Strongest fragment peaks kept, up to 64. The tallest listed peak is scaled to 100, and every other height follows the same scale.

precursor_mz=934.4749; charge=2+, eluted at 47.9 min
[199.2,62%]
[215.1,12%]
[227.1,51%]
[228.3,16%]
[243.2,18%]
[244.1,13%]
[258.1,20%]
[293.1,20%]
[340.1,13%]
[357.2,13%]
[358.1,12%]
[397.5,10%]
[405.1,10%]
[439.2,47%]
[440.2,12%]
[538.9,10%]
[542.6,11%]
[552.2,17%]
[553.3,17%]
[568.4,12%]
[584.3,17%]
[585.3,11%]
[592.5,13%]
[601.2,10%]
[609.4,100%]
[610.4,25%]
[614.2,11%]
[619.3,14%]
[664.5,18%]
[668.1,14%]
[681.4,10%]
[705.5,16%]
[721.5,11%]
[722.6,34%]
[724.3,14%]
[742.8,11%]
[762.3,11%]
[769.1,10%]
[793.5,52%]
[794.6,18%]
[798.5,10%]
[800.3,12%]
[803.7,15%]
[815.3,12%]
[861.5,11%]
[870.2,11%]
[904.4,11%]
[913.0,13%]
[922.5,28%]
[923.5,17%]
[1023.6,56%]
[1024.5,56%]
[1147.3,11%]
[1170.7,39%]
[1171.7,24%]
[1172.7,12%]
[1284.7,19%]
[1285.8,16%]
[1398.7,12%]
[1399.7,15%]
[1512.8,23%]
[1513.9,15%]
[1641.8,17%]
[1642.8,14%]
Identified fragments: 439.2 y3 +YEK | 552.2 y4 +L | 609.4 y5 +G | 722.6 y6 +I | 793.5 y7 +A | 922.5 y8 +E | 1023.6 y9 +T | 1170.7 y10 +F | 1284.7 y11 +N | 1398.7 y12 +N | 1512.8 y13 +N | 1641.8 y14 +E | 227.1 b2 +IL | 584.3 b5 +ENN | 258.1 y2-18 | 681.4 b6-17 | 199.2 a2 | 440.2 y3 M+1 | 610.4 y5 M+1 | 794.6 y7 M+1 | 923.5 y8 M+1 | 1171.7 y10 M+1 | 1285.8 y11 M+1 | 1513.9 y13 M+1 | 1642.8 y14 M+1
Peptide: ILENNNFTEAIGLYEK
Certainty: firm, 99%
Other contenders: none close
Formula: C84H130N20O28 | Theoretical neutral mass: 1866.9363 Da | Explained intensity: 58% | Backbone bonds with an ion: 12 of 15 | Source protein: Copper amine oxidase domain protein (Ccel_2335, B8I5D5) | Residues the ladder does not order: Y14-K16

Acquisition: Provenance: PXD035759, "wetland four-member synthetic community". Recorded for this sample: organism: Ruminiclostridium cellulolyticum + Desulfovibrio vulgaris + Methanospirillum hungatei + Methanosaeta concilii; strain: H10 + Hildenborough + JF-1 + GP6; material: cells (quad-culture cell pellet); medium: modified VM medium with 10 g/L cellulose. Enzyme used for proteolysis: trypsin. Acquired on LTQ Orbitrap Elite with HCD. Fragment tolerance: 0.5 m/z.